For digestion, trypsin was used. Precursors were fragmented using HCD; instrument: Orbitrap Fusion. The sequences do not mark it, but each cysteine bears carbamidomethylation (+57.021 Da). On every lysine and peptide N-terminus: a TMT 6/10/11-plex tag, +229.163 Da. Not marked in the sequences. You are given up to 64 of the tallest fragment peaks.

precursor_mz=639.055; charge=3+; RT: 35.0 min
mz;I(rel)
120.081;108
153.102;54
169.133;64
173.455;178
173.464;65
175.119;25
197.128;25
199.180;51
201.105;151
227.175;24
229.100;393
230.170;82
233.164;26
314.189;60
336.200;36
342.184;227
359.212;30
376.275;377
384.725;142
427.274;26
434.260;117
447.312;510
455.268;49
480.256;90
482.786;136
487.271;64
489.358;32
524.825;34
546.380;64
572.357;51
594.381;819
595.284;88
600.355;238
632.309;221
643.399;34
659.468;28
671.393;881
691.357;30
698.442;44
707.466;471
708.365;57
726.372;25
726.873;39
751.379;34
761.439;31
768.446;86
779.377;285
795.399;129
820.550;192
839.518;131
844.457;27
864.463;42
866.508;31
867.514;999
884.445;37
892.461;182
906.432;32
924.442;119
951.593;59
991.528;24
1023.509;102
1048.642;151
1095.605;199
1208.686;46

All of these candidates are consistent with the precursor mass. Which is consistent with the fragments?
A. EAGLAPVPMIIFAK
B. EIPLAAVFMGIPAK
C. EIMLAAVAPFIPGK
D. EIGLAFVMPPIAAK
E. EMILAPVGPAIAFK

Candidate A.

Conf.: 99%
Marked peaks: 376.275 (y1); 447.312 (y2); 594.381 (y3); 707.466 (y4); 820.550 (y5); 951.593 (y6); 1048.642 (y7); 524.825 (y7^2); 359.212 (b1); 487.271 (b3); 600.355 (b4); 671.393 (b5); 768.446 (b6); 867.514 (b7); 1095.605 (b9); 1208.686 (b10); 572.357 (a4); 643.399 (a5); 839.518 (a7); 169.133 (internal-PV-28); 197.128 (internal-PV); 199.180 (internal-II-28); 201.105 (internal-PM-28); 227.175 (internal-II); 229.100 (internal-PM); 342.184 (internal-PMI); 455.268 (internal-PMII); 120.081 (imm(F)); 230.170 (intact tag)